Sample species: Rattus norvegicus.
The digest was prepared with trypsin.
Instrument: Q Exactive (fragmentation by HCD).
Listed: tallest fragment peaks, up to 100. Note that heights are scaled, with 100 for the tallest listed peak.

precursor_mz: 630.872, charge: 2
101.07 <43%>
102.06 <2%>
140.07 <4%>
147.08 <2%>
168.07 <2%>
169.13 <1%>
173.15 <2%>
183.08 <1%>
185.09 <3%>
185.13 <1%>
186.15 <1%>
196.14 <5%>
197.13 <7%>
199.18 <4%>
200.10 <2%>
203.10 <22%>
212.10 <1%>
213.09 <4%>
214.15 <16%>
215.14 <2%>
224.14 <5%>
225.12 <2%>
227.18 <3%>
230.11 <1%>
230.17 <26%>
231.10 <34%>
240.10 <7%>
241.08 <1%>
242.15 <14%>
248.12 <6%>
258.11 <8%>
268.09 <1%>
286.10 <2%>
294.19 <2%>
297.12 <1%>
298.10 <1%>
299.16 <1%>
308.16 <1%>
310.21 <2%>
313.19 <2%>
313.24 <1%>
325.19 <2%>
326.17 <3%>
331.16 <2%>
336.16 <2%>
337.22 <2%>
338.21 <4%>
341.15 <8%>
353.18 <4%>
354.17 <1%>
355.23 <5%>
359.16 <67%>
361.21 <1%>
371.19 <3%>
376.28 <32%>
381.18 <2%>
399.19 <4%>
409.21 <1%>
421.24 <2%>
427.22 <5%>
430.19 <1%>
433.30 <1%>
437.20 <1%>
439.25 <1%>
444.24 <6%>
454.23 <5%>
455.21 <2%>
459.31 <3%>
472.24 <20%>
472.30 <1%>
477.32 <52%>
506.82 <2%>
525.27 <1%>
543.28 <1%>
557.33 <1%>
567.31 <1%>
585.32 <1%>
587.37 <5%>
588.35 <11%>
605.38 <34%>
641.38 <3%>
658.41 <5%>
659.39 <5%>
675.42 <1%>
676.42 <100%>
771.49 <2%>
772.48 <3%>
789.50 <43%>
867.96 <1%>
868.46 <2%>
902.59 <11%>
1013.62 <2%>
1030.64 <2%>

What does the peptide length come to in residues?
The peptide is 9 residues long.

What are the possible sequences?
TEQLIAQTK(+229.16) 99%

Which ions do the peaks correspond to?
y1 376.28; y2 477.32; y3 605.38; y4 676.42; y5 789.50; y6 902.59; y7 1030.64; b2 231.10; b3 359.16; b4 472.24; b5 585.32; y2-H2O 459.31; y3-H2O 587.37; y3-NH3 588.35; y4-H2O 658.41; y4-NH3 659.39; y5-H2O 771.49; y5-NH3 772.48; y7-NH3 1013.62; y7-H2O++ 506.82; b2-H2O 213.09; b3-H2O 341.15; b4-H2O 454.23; b4-NH3 455.21; b5-H2O 567.31; a2 203.10; a3 331.16; a4 444.24; a5 557.33; int IA 185.13; int LI-CO 199.18; int AQ 200.10; int QT-H2O 212.10; int QL-CO 214.15; int LI 227.18; int QT 230.11; int EQ-H2O 240.10; int QL 242.15; int EQ 258.11; int IAQ 313.19; int EQL-H2O 353.18; int QLI 355.23; int EQL 371.19; imm(Q) 101.07; imm(E) 102.06; cleaved tag 230.17